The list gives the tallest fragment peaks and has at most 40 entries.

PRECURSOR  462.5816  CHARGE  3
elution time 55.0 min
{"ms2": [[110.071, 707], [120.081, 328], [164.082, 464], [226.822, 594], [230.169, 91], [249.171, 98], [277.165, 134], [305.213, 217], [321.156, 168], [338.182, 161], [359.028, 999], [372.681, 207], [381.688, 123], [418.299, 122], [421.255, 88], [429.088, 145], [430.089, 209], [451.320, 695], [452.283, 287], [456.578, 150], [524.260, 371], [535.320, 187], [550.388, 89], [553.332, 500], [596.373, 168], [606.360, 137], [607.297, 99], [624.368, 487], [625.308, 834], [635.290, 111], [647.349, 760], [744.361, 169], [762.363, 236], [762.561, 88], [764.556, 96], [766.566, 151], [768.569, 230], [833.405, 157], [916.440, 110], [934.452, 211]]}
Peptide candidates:
1) (+304.21)-FTAHTWYR 99%
Modified residues: a TMTpro tag on the N-terminus | Chemical formula: C60[13C]7H93N15[15N]2O15 | Monoisotopic mass: 1384.7213 Da | Intensity explained: 54% | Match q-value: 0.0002 | Neutral mass: 1384.723 Da | Residues whose order the peaks leave open: Y7-R8
Fragment ions:
y2 338.182
y3 524.260
y4 625.308
y5 762.363
y5²⁺ 381.688
y6 833.405
y7 934.452
b1 452.283
b2 553.332
b3 624.368
y2-NH3 321.156
y4-H2O 607.297
y5-H2O 744.361
y5-H2O²⁺ 372.681
y7-H2O 916.440
b2-H2O 535.320
b3-H2O 606.360
a3 596.373
precursor-H2O³⁺ 456.578
immonium H 110.071
immonium F 120.081
cleaved tag 305.213

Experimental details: Proteolytic enzyme: trypsin. Acquired on Orbitrap Fusion Lumos.